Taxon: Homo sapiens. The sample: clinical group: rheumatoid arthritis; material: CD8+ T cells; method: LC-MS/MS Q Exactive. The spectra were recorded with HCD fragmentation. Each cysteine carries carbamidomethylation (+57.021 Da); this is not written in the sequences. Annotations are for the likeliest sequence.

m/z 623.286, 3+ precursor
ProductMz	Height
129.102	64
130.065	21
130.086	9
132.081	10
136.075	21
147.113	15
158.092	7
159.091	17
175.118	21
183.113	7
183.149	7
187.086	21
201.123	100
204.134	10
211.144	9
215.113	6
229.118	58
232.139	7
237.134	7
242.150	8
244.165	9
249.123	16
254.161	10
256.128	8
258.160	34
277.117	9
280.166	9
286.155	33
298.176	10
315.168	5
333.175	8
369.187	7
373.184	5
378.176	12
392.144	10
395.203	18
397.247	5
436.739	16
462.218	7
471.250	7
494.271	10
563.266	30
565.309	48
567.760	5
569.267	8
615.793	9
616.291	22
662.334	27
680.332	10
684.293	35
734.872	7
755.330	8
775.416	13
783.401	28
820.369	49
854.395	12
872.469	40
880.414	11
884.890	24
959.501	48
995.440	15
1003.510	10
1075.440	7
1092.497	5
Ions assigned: {"y1": 175.12, "y2": 232.14, "y3": 395.20, "y4": 494.27, "y5": 565.31, "y6": 680.33, "y8": 880.41, "y9": 995.44, "y14++": 820.37, "y15++": 884.89, "b2": 229.12, "y1-NH3": 158.09, "y2-NH3": 215.11, "y3-NH3": 378.18, "y10-NH3++": 567.76, "y11-H2O++": 615.79, "y11-NH3++": 616.29, "a2": 201.12, "internal EF-CO": 249.12, "internal PR": 254.16, "internal EF": 277.12, "internal DPR": 369.19, "internal FED": 392.14, "internal PRDAE": 569.27, "internal PRDAED": 684.29, "imm Y": 136.08}
Likeliest peptide: VEFEDPRDAEDAVYGR
Reliability: 0.99
Chemical formula: C80H118N22O30
Explained intensity: 48%
From protein: Serine/arginine-rich splicing factor 1 (SRSF1, Q07955)
Species: Homo sapiens
Observed mass: 1866.836 Da
Stretches of unproven order: F3-R7, A9-E10